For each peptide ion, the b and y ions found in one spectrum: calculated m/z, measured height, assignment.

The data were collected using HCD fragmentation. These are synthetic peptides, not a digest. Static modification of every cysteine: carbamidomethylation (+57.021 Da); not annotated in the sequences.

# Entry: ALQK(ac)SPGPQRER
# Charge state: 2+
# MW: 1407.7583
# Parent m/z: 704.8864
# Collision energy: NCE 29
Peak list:
175.119 9999 = y1
185.128 1500 = b2
304.162 1200 = y2
313.187 2600 = b3
420.228 3501 = y7²⁺
463.744 900 = y8²⁺
483.293 3200 = b4
548.797 1300 = y9²⁺
570.325 3601 = b5
612.826 4399 = y10²⁺
669.368 1300 = y11²⁺
742.395 1000 = y6
839.448 3200 = y7
926.480 1100 = y8
1234.654 6000 = b11

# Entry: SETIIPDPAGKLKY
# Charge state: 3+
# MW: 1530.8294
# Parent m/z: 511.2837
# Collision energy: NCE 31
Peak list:
182.081 2099 = y1
217.082 6000 = b2
310.176 600 = y2
318.130 2300 = b3
388.737 7900 = y7²⁺
431.214 900 = b4
446.250 600 = y8²⁺
494.777 9999 = y9²⁺
544.298 300 = b5
551.319 4899 = y10²⁺
607.861 100 = y11²⁺
608.377 1200 = y5
658.385 500 = y12²⁺
776.466 5200 = y7
891.493 700 = y8
988.546 3999 = y9
1101.630 400 = y10

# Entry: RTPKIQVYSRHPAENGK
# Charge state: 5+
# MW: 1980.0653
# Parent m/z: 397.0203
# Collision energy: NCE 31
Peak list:
147.113 6000 = y1
204.134 3701 = y2
242.156 1500 = b4²⁺
258.156 3601 = b2
298.698 1700 = b5²⁺
308.158 6801 = y6²⁺
318.177 2700 = y3
355.209 300 = b3
362.727 1100 = b6²⁺
410.575 3601 = b10³⁺
412.261 700 = b7²⁺
419.883 400 = y11³⁺
447.220 1700 = y4
456.262 9999 = b11³⁺
483.304 4799 = b4
488.613 900 = b12³⁺
498.254 1200 = y9²⁺
500.264 800 = y13³⁺
512.292 1700 = b13³⁺
518.257 4499 = y5
537.309 500 = b9²⁺
555.306 1500 = b14³⁺
575.313 400 = y15³⁺
579.786 2400 = y10²⁺
593.320 800 = b15³⁺
615.359 5898 = b10²⁺
629.320 1300 = y11²⁺
683.889 900 = b11²⁺
693.350 400 = y12²⁺

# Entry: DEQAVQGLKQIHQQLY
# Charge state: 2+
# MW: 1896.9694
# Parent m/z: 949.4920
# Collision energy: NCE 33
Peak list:
182.081 1400 = y1
245.077 2700 = b2
295.165 800 = y2
373.135 7402 = b3
423.224 300 = y3
444.173 9999 = b4
543.241 1999 = b5
549.283 100 = b10²⁺
551.282 400 = y4
671.299 600 = b6
674.354 1100 = b12²⁺
688.341 2400 = y5
727.909 200 = y12²⁺
728.321 700 = b7
738.384 1400 = b13²⁺
763.428 600 = y13²⁺
801.425 400 = y6
802.413 2099 = b14²⁺
841.405 400 = b8
858.955 500 = b15²⁺
891.979 100 = y15²⁺
929.484 400 = y7
969.500 100 = b9
1057.579 700 = y8
1097.559 700 = b10
1210.643 1000 = b11
1227.684 1000 = y10
1347.702 400 = b12
1355.743 200 = y11
1454.811 200 = y12

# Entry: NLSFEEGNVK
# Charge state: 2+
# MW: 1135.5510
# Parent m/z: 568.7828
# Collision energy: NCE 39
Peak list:
147.113 4074 = y1
228.134 9384 = b2
246.181 3828 = y2
315.166 1357 = b3
360.224 2469 = y3
417.246 9384 = y4
546.288 6420 = y5
675.331 5800 = y6
822.399 4196 = y7
909.431 9999 = y8

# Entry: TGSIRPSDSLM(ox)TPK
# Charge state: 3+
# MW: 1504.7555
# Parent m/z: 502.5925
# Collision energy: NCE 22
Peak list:
159.076 2099 = b2
244.166 100 = y2
246.108 400 = b3
258.150 200 = b5²⁺
346.686 200 = y6²⁺
407.706 200 = b8²⁺
492.249 500 = y4
496.242 300 = y9²⁺
574.292 1200 = y10²⁺
605.333 300 = y5
630.834 1999 = y11²⁺
674.350 9999 = y12²⁺
692.365 400 = y6
702.861 6601 = y13²⁺
814.405 100 = b8

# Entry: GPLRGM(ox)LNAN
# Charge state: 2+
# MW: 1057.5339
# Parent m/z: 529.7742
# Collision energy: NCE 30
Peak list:
133.061 9999 = y1
155.081 800 = b2
204.098 3501 = y2
314.665 200 = b6²⁺
318.141 600 = y3
371.207 700 = b7²⁺
424.267 1400 = b4
428.229 2199 = b8²⁺
463.747 4799 = b9²⁺
628.324 1999 = b6
741.408 2400 = b7
855.451 3501 = b8
926.488 3100 = b9